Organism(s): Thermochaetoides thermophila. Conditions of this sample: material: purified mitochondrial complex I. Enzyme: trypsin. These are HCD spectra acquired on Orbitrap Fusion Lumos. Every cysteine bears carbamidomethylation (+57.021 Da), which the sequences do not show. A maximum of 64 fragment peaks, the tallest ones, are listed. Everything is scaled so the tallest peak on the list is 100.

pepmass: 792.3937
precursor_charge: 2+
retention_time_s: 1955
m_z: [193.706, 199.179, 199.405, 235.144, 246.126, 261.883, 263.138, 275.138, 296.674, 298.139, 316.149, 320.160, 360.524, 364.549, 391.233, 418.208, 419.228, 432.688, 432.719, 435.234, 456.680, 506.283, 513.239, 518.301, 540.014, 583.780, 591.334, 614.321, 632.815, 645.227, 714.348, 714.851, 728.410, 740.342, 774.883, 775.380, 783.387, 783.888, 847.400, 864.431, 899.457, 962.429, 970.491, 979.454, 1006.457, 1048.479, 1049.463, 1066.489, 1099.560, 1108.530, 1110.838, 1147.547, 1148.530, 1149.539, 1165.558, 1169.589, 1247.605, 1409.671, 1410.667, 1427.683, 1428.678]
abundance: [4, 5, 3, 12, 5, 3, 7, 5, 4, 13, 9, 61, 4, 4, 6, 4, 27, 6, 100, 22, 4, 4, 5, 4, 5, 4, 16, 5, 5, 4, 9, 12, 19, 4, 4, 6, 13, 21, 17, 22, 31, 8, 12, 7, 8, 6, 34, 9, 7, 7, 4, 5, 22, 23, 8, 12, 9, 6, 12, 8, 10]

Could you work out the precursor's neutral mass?
1582.773 Da, which is the difference m/z − 1.00728 multiplied by 2.

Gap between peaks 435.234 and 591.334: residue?
The spacing of 156.100 matches arginine (R), whose residue mass is 156.101.

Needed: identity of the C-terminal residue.
R, that is, arginine.

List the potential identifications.
GVYVVSDGSERPYR 99%

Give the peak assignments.
435.234 y3; 591.334 y4; 864.431 y7; 432.719 y7(2+); 979.454 y8; 1066.489 y9; 1165.558 y10; 632.815 y11(2+); 1427.683 y12; 714.348 y12(2+); 320.160 b3; 419.228 b4; 518.301 b5; 1409.671 b13; 418.208 y3-NH3; 847.400 y7-NH3; 962.429 y8-NH3; 1048.479 y9-H2O; 1049.463 y9-NH3; 1147.547 y10-H2O; 1148.530 y10-NH3; 1247.605 y11-NH3; 1410.667 y12-NH3; 391.233 a4; 783.387 prec-H2O(2+); 235.144 internal VY-CO; 263.138 internal VY; 714.851 y12(2+) iso1; 783.888 prec-H2O(2+) iso1; 1149.539 y10-NH3 iso1; 1428.678 y12 iso1